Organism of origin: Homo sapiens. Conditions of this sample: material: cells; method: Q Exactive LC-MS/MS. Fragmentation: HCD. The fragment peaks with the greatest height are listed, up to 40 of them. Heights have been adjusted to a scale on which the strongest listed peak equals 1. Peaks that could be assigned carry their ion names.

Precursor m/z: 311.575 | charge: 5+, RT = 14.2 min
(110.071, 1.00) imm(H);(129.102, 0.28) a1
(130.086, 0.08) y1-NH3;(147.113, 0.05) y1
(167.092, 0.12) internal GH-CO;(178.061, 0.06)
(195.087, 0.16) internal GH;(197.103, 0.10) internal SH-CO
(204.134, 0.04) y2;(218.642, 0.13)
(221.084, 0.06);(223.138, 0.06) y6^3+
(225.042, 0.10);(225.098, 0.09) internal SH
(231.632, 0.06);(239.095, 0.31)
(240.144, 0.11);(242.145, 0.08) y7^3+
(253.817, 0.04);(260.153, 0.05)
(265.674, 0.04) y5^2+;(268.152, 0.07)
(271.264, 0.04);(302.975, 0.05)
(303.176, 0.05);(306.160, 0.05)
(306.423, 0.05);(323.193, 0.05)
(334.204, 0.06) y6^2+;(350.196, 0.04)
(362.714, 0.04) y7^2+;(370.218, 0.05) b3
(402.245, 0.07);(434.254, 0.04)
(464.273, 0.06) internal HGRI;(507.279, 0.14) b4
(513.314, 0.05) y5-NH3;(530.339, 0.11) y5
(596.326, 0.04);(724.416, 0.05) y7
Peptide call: [+43.0058]-LRGHVSHGHGRIGK (99%)
Modifications: carbamylation on the N-terminus
Molecular formula: C65H108N28O17
Protein match: Large ribosomal subunit protein uL15 (RPL27A, P46776)
Protein positions: 11-24
Observed mass: 1552.839 Da
Order not shown by the fragments: L1-G3, V5-H7, G10-I12